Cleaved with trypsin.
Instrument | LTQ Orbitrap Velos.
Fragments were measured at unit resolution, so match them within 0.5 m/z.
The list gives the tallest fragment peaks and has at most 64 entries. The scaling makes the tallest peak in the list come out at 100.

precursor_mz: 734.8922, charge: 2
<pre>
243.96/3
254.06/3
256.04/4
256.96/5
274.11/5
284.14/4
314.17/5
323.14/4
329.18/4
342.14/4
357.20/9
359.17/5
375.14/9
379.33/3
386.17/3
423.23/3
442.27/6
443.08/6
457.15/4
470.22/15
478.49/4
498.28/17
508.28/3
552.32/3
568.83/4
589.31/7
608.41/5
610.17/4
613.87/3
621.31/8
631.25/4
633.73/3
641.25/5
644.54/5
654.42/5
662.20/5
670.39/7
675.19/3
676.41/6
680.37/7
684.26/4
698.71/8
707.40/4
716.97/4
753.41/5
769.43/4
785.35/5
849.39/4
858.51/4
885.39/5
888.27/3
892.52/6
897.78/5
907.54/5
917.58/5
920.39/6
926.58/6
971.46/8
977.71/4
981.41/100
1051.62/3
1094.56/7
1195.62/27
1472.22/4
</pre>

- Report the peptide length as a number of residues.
  13 amino acid residues.

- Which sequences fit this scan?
  1. LC[Carbamidomethyl]TLPVMFVFGGK | almost certain, 99%

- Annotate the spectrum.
  981.41,y9
1195.62,y11
470.22,b4-H2O
375.14,b3
357.20,b3-H2O
1094.56,y10
654.42,y6
785.35,y7
274.11,b2
684.26,b6
256.04,b2-H2O

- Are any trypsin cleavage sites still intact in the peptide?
  No, none.

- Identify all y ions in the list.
  y6, y7, y9, y10 and y11.